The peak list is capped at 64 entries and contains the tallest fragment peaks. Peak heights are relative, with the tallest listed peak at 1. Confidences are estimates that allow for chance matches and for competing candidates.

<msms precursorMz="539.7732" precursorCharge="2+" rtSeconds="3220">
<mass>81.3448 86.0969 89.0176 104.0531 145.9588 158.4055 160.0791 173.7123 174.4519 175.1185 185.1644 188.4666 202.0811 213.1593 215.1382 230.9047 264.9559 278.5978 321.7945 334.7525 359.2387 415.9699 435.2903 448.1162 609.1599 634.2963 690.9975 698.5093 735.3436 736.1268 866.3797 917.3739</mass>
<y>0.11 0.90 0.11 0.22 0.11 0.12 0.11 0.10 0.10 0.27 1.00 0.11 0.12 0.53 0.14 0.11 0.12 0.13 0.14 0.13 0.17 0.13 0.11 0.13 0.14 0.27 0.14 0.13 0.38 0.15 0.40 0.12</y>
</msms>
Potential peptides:
- VLMTC[+57.0215]DLAR (99%)
Chemical formula: C44H79N13O14S2
Mass error: +0.7 ppm
Cleavages seen: 5 of 8
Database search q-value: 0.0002
Source protein: Dehydrogenase/reductase (SDR family) member 1 (DHRS1, A0A671XF69)
Location: 249-257
Taxon: Sparus aurata
Measured neutral mass: 1077.532 Da
Assignments:
86.0969  immonium L/I
104.0531  immonium M
175.1185  y1
185.1644  a2
213.1593  b2
359.2387  y3
634.2963  y5
735.3436  y6
866.3797  y7

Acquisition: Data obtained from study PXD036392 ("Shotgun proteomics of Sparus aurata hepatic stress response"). Material from Sparus aurata was analysed. Experimental condition: material: liver; trial: net handling; time: 45 days. The peptides result from digestion with trypsin. Measured on Q Exactive.